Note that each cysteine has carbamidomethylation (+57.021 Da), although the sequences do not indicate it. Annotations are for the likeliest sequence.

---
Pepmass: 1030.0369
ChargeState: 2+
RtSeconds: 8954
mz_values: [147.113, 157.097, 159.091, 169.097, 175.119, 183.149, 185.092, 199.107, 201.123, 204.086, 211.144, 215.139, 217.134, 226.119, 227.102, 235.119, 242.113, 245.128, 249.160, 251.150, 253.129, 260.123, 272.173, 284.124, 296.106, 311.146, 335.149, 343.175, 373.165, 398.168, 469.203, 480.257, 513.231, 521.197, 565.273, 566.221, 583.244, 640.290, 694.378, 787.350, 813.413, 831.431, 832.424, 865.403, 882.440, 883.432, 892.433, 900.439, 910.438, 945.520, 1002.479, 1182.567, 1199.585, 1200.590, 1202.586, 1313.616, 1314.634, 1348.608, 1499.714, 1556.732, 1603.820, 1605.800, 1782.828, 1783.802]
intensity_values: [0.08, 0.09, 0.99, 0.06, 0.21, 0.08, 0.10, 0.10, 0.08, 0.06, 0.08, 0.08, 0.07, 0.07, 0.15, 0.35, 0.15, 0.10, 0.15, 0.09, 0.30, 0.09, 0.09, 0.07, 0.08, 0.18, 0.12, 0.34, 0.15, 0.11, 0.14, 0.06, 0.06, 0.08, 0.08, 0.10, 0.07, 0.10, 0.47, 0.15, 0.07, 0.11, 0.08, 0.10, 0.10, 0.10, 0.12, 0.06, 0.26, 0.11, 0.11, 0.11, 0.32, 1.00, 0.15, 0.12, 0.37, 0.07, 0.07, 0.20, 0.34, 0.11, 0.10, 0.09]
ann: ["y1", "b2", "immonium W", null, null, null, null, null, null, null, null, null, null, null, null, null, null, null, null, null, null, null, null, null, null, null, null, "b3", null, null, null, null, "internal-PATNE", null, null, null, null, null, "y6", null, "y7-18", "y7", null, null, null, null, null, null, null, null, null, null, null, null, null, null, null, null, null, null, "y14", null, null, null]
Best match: GVWLPATNEFLHPTFTTK
Estimated probability: 0.90
Other candidates: -
Modified residues: none
Chemical formula: C98H143N23O26
Calculated mass: 2058.0575 Da
Intensity explained: 25%
Protein: Trimeric intracellular cation channel type B (A0A3Q0KD79)
Measured neutral mass: 2058.059 Da

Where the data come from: Material from Schistosoma mansoni was analysed. Sample details: material: male posterior third (back end); time: adult, 45 days after mouse infection; sex: male. The digest was prepared with trypsin.